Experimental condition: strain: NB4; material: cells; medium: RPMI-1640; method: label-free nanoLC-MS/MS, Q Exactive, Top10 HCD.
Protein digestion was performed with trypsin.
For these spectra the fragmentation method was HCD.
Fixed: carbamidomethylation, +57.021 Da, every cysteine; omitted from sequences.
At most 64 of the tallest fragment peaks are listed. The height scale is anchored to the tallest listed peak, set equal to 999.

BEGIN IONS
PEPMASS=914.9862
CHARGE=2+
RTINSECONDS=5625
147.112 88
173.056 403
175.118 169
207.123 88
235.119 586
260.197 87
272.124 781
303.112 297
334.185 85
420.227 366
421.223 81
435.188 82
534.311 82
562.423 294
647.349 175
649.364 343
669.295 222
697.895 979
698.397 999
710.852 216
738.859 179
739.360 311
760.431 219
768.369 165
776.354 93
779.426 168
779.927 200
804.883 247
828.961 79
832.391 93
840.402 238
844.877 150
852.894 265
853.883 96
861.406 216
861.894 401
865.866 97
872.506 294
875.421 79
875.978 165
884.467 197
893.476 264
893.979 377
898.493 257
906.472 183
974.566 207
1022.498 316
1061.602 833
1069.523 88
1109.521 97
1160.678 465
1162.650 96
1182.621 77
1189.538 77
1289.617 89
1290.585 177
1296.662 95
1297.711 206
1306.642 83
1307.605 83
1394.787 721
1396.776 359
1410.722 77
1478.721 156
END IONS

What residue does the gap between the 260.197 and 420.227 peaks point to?
The residue mass of cysteine (C) with carbamidomethylation is 160.031, which matches the gap of 160.030.

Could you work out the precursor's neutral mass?
The calculation (m/z − 1.00728) × 2 returns 1827.958 Da.

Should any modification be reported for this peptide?
Reportable modification: yes; carbamylation on the N-terminus.

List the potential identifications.
(carb)-EVYPHVSTIINICLK, near certain

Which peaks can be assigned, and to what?
147.11,y1
173.06,b1
207.12,int(PH-CO)
235.12,int(PH)
260.20,y2
272.12,b2
334.19,int(PHV)
420.23,y3
435.19,b3
647.35,y5
649.36,y11++
669.30,b5
697.90,y12++
698.40,y12++ isotope
760.43,y6
768.37,b6
779.43,y13++
779.93,y13++ isotope
828.96,y14++
906.47,p-NH3++
974.57,y8
1061.60,y9
1069.52,b9
1160.68,y10
1182.62,b10
1296.66,b11
1297.71,y11
1394.79,y12